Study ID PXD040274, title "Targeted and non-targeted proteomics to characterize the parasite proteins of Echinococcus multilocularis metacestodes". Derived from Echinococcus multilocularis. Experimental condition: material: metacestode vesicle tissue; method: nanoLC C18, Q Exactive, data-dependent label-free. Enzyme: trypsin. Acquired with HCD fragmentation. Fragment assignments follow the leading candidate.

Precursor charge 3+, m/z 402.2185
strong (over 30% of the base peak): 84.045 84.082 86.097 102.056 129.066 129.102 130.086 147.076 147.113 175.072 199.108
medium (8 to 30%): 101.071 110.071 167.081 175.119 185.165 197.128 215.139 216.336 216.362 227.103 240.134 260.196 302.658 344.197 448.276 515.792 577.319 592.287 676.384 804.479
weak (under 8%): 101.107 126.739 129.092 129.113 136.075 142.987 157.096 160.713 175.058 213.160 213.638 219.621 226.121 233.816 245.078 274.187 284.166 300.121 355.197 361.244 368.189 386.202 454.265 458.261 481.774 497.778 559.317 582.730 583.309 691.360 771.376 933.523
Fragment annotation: 147.076 [a(2)], 129.102 [y(1)-H2O], 86.097 [immonium L/I], 84.082 [immonium K-NH3], 102.056 [immonium E], 147.113 [y(1)], 130.086 [y(1)-NH3], 175.072 [b(2)], 199.108 [int. PE-CO], 84.045 [immonium E-H2O], 344.197 [y(9)³⁺], 804.479 [y(7)], 515.792 [y(9)²⁺], 227.103 [int. PE], 676.384 [y(6)], 577.319 [y(5)], 260.196 [y(2)], 448.276 [y(4)], 215.139 [int. TI], 197.128 [int. TI-H2O], 458.261 [y(8)-H2O²⁺], 933.523 [y(8)], 355.197 [int. PEK], 583.309 [int. PEKVE], 101.107 [immonium K], 454.265 [int. PEKV], 361.244 [y(3)]
Suggested sequence: SSPEKVESTIK
Confidence: 99%
Modified residues: none; Formula: C51H89N13O20; Calculated monoisotopic mass: 1203.6347 Da; Precursor mass error: -0.8 ppm; Backbone bonds with an ion: 9 of 10; From protein: Probable mannose-6-phosphate isomerase (PMIH, Q9GP38); Taxon: Echinococcus multilocularis; Neutral mass: 1203.634 Da; Stretches of unproven order: none